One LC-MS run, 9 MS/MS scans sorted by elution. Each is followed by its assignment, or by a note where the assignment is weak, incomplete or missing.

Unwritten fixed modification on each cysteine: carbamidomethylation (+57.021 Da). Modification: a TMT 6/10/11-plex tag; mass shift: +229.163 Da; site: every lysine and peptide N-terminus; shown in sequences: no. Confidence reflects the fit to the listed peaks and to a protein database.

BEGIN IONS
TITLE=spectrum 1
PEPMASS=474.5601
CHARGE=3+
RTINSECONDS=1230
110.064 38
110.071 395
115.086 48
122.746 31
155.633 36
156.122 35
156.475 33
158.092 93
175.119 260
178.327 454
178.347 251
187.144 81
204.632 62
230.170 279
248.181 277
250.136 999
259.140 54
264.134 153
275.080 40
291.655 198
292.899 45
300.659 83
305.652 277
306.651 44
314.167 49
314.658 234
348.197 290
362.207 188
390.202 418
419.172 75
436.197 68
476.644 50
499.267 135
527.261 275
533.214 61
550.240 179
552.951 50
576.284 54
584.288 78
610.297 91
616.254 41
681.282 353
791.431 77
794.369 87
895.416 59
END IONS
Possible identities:
* CHTIMNCTR, 99%
Marked peaks:
175.12 → y1
436.20 → y3
550.24 → y4
681.28 → y5
794.37 → y6
895.42 → y7
390.20 → b1
527.26 → b2
264.13 → b2++
314.66 → b3++
158.09 → y1-NH3
259.14 → y2-NH3
419.17 → y3-NH3
533.21 → y4-NH3
610.30 → b3-H2O
305.65 → b3-H2O++
362.21 → a1
499.27 → a2
275.08 → internal NC
110.07 → imm(H)
230.17 → tag ion

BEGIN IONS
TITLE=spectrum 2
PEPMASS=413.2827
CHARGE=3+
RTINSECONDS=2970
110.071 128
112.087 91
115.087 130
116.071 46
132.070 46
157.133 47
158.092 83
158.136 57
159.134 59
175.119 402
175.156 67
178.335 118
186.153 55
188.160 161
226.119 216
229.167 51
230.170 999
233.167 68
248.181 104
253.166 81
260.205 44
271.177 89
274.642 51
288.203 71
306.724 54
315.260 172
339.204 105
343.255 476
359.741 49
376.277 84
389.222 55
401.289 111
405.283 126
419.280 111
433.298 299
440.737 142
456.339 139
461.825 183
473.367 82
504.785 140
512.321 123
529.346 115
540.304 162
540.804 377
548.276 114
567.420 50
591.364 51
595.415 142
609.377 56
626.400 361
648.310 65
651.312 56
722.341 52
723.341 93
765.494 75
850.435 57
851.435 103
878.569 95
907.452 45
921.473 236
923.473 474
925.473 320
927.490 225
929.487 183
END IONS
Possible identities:
* LLRPQILR, 99%
Marked peaks:
175.12 → y1
288.20 → y2
401.29 → y3
529.35 → y4
626.40 → y5
343.26 → b1
456.34 → b2
306.72 → b3++
419.28 → b5++
158.09 → y1-NH3
271.18 → y2-NH3
512.32 → y4-NH3
609.38 → y5-NH3
595.42 → b3-NH3
315.26 → a1
339.20 → internal PQI
112.09 → imm(R-NH3)
230.17 → tag ion

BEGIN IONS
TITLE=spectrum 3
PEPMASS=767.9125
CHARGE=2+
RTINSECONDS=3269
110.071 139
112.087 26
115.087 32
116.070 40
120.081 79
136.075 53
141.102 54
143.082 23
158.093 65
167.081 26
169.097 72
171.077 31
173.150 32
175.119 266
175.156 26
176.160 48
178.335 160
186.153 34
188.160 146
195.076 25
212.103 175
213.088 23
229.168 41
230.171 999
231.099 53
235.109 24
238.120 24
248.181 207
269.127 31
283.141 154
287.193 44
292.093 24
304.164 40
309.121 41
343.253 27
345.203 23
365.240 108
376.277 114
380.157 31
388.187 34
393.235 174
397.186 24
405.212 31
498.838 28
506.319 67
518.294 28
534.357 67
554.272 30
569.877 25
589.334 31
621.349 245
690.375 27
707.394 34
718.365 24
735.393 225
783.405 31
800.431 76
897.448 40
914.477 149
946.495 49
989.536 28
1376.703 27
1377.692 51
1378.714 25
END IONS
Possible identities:
* YLDNPNALTER, 99%
Marked peaks:
175.12 → y1
304.16 → y2
405.21 → y3
518.29 → y4
589.33 → y5
800.43 → y7
914.48 → y8
393.24 → b1
506.32 → b2
621.35 → b3
735.39 → b4
946.50 → b6
158.09 → y1-NH3
388.19 → y3-NH3
783.41 → y7-NH3
897.45 → y8-NH3
718.37 → b4-NH3
365.24 → a1
707.39 → a4
283.14 → internal PNA
397.19 → internal NPNA
112.09 → imm(R-NH3)
136.08 → imm(Y)
230.17 → tag ion

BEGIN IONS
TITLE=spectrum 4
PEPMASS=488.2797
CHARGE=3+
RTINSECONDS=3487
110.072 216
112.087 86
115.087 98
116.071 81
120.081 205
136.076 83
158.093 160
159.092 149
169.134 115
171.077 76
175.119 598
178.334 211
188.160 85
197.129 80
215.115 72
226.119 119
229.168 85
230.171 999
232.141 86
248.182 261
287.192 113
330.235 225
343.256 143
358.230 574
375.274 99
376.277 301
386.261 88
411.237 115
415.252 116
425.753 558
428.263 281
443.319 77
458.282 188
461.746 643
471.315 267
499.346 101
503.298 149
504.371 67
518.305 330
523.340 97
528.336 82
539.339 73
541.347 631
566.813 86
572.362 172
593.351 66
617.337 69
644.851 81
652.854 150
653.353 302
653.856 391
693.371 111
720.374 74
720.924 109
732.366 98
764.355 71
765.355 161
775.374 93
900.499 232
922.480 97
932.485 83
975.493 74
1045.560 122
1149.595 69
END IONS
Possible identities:
* TPLHMTALHGR, 35%
* IQSLASSRTDR, 10%
Marked peaks under the best match:
175.12 → y1
232.14 → y2
922.48 → y8
461.75 → y8++
566.81 → y10++
428.26 → b2
541.35 → b3
644.85 → b10++
158.09 → y1-NH3
215.12 → y2-NH3
523.34 → b3-H2O
110.07 → imm(H)
112.09 → imm(R-NH3)
230.17 → tag ion

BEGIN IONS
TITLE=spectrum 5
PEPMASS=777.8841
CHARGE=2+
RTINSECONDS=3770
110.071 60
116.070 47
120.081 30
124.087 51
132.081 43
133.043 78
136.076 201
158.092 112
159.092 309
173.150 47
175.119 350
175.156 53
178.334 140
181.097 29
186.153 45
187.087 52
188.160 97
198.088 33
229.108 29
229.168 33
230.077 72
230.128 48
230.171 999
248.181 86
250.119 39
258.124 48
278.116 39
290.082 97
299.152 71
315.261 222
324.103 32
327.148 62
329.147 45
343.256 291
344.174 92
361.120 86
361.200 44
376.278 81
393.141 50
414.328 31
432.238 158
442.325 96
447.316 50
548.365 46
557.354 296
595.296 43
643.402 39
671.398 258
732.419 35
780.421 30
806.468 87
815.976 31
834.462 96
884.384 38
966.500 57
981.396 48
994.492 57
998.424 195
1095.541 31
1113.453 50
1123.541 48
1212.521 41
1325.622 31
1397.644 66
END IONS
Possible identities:
* LVDNYCEAWR, 99%
Marked peaks:
175.12 → y1
361.20 → y2
432.24 → y3
884.38 → y6
998.42 → y7
1113.45 → y8
1212.52 → y9
343.26 → b1
442.33 → b2
557.35 → b3
671.40 → b4
834.46 → b5
994.49 → b6
1123.54 → b7
158.09 → y1-NH3
344.17 → y2-NH3
981.40 → y7-NH3
315.26 → a1
414.33 → a2
643.40 → a4
806.47 → a5
966.50 → a6
1095.54 → a7
230.08 → internal DN
230.13 → internal AW-CO
250.12 → internal NY-CO
258.12 → internal AW
278.12 → internal NY
290.08 → internal CE
324.10 → internal YC
329.15 → internal VDN
361.12 → internal CEA
393.14 → internal DNY
133.04 → imm(C(cam))
136.08 → imm(Y)
159.09 → imm(W)
230.17 → tag ion

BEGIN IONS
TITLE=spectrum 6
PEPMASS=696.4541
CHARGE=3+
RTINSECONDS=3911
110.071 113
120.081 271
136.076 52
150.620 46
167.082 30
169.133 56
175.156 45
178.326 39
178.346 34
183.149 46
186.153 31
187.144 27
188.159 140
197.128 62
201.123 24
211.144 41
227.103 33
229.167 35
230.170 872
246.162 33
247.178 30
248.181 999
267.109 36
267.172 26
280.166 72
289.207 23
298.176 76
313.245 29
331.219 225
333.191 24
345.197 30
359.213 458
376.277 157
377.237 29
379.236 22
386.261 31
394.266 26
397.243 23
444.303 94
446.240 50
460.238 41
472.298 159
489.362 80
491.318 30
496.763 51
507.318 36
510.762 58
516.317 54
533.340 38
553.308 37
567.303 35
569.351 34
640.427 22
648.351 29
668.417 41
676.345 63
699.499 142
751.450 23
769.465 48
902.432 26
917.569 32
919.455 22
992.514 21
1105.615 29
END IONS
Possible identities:
* EIPVTVYKPIIK, 99%
Marked peaks:
376.28 → y1
489.36 → y2
699.50 → y4
359.21 → b1
472.30 → b2
569.35 → b3
668.42 → b4
769.47 → b5
751.45 → b5-H2O
331.22 → a1
444.30 → a2
640.43 → a4
280.17 → internal PVT-H2O
298.18 → internal PVT
397.24 → internal PVTV
917.57 → internal PVTVYK
136.08 → imm(Y)
230.17 → tag ion

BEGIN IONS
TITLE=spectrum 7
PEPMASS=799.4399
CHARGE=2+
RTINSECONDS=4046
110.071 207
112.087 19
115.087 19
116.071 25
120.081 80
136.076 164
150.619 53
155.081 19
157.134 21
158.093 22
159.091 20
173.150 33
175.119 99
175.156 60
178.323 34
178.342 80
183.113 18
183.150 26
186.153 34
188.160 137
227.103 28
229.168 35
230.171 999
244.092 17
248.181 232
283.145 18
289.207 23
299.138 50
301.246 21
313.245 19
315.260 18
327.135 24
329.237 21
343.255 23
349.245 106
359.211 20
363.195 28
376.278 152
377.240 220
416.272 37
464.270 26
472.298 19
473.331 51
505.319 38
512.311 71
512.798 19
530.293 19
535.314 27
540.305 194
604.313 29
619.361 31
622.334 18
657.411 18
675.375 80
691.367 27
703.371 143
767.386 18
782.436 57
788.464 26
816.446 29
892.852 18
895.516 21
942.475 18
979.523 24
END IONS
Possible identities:
* FYYIYNEK, 99%
Marked peaks:
376.28 → y1
505.32 → y2
619.36 → y3
782.44 → y4
895.52 → y5
377.24 → b1
540.31 → b2
703.37 → b3
816.45 → b4
979.52 → b5
349.25 → a1
512.31 → a2
675.38 → a3
788.46 → a4
120.08 → imm(F)
136.08 → imm(Y)
230.17 → tag ion

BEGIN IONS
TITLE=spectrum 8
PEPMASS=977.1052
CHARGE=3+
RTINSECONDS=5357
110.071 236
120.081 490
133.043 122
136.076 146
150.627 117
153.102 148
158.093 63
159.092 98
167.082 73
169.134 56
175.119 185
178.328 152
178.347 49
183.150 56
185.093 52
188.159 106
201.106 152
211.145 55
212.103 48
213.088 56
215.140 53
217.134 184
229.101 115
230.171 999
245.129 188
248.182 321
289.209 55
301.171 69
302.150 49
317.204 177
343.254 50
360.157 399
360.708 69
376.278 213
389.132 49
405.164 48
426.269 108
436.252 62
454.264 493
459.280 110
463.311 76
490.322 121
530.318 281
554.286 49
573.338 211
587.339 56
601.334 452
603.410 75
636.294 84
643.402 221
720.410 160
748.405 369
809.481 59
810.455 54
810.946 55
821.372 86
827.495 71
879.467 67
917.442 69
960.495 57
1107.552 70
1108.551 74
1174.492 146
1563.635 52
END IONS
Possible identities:
* SHFFPFDLFPMCPFGCQCYSR, 90%
Marked peaks:
175.12 → y1
1174.49 → y9
317.20 → b1
454.26 → b2
601.33 → b3
301.17 → b3++
748.41 → b4
1107.55 → b7
554.29 → b7++
158.09 → y1-NH3
245.13 → y2-NH3
436.25 → b2-H2O
289.21 → a1
426.27 → a2
573.34 → a3
720.41 → a4
302.15 → internal PFG
360.16 → internal PFD
389.13 → internal PMC
405.16 → internal CPF
110.07 → imm(H)
120.08 → imm(F)
133.04 → imm(C(cam))
136.08 → imm(Y)
230.17 → tag ion
1108.55 → b7 iso1

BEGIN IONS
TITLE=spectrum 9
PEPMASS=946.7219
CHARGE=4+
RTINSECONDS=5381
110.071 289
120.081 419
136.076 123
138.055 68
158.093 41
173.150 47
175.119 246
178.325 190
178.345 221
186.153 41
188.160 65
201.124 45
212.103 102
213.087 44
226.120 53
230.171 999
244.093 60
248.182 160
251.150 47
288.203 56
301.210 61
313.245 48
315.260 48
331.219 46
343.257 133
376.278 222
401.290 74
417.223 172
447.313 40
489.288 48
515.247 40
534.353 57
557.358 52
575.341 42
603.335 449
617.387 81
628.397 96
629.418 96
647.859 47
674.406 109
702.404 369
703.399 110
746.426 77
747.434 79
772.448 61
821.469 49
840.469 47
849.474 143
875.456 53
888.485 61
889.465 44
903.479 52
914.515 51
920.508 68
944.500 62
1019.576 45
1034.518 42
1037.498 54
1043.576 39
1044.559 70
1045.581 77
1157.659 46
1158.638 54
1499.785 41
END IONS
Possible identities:
* ATSNVFAM[Oxidation]FDQSQIQEFKEAFNMIDQNR, 70%
* ATSNVFAMFDQSQIQEFKEAFNM[Oxidation]IDQNR, 15%
Marked peaks under the best match:
175.12 → y1
417.22 → y3
1037.50 → y8
301.21 → b1
489.29 → b3
603.34 → b4
702.40 → b5
849.47 → b6
920.51 → b7
158.09 → y1-NH3
903.48 → b7-NH3
575.34 → a4
674.41 → a5
120.08 → imm(F)
230.17 → tag ion

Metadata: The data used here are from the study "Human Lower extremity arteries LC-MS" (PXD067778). The sample was taken from Homo sapiens. Sample details: material: lower extremity artery. Protein digestion was performed with trypsin. The fragmentation method was HCD, and the measurements were made on TripleTOF 5600.